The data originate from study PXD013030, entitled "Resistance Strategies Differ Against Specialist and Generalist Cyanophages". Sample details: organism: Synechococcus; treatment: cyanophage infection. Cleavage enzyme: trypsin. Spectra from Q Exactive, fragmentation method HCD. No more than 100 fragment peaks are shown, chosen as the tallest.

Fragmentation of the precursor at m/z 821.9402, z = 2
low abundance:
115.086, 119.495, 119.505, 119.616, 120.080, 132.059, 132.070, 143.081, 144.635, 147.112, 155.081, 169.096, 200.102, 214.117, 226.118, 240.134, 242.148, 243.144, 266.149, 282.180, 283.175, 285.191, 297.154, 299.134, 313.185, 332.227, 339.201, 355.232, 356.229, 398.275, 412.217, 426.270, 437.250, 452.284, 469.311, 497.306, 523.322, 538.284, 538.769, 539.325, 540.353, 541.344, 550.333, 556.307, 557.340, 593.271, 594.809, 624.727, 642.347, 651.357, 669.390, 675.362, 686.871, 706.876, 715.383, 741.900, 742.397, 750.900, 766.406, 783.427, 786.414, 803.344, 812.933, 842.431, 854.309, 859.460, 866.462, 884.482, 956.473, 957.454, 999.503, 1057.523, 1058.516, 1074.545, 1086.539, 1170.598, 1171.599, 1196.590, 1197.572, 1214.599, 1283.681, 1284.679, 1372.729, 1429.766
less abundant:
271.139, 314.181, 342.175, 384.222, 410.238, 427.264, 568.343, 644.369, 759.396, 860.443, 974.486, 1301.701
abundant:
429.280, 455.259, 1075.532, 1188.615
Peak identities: 147.112 y1 +K | 759.396 y6 | 860.443 y7 +T | 974.486 y8 +N | 1075.532 y9 +T | 1188.615 y10 +I | 594.809 y10(2+) | 1301.701 y11 +L | 651.357 y11(2+) | 1372.729 y12 +A | 686.871 y12(2+) | 1429.766 y13 +G | 715.383 y13(2+) | 750.900 y14(2+) +A | 786.414 y15(2+) +A | 143.081 b2 +AA | 214.117 b3 +A | 271.139 b4 +G | 342.175 b5 +A | 455.259 b6 +L | 568.343 b7 +I | 669.390 b8 +T | 783.427 b9 +N | 884.482 b10 +T | 842.431 y7-18 | 956.473 y8-18 | 957.454 y8-17 | 1057.523 y9-18 | 1170.598 y10-18 | 1171.599 y10-17 | 1283.681 y11-18 | 1284.679 y11-17 | 642.347 y11-18(2+) | 706.876 y13-17(2+) | 741.900 y14-18(2+) | 437.250 b6-18 | 550.333 b7-18 | 766.406 b9-17 | 866.462 b10-18 | 1196.590 b13-17 | 115.086 a2 | 243.144 a4 | 314.181 a5 | 427.264 a6 | 812.933 precursor-18(2+) | 200.102 int. AAG | 226.118 int. QP | 242.148 int. GAL | 313.185 int. AGAL | 355.232 int. GALI | 412.217 int. QPK[Carboxymethyl] | 742.397 y14-18(2+) M+1
Putative peptide: AAAGALITNTNSQPK[Carboxymethyl]K [60%]
Observed mass: 1641.866 Da